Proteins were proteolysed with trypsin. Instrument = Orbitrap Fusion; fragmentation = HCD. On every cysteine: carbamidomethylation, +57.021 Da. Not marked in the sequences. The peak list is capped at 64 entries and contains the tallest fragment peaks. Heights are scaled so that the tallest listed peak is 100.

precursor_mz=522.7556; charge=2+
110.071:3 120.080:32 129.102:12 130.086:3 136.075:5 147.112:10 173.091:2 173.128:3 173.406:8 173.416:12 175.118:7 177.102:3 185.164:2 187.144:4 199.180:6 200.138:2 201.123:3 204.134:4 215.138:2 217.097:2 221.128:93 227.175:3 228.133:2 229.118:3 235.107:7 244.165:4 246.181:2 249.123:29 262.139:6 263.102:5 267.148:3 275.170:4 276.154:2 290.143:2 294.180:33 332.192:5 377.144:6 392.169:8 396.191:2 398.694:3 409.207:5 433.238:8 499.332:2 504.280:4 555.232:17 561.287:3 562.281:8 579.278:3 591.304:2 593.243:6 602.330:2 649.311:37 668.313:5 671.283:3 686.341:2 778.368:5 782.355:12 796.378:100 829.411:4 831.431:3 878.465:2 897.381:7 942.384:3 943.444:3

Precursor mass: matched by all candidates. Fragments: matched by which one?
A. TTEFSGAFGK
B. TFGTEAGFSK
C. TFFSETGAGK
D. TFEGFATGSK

C
Series b and y, matched ions: 3 for A, 5 for B, 12 for C and 5 for D.

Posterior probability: 0.99
Peaks accounted for:
imm. F	120.080
y1-H2O+	129.102
y1-NH3+	130.086
y1+	147.112
y2+	204.134
internal-FS-H2O	217.097
a2+	221.128
internal-FS	235.107
b2+	249.123
y3+	275.170
y4+	332.192
b3+	396.191
y8++	398.694
y5+	433.238
y6+	562.281
y7+	649.311
y8-H2O+	778.368
y8+	796.378
y9+	943.444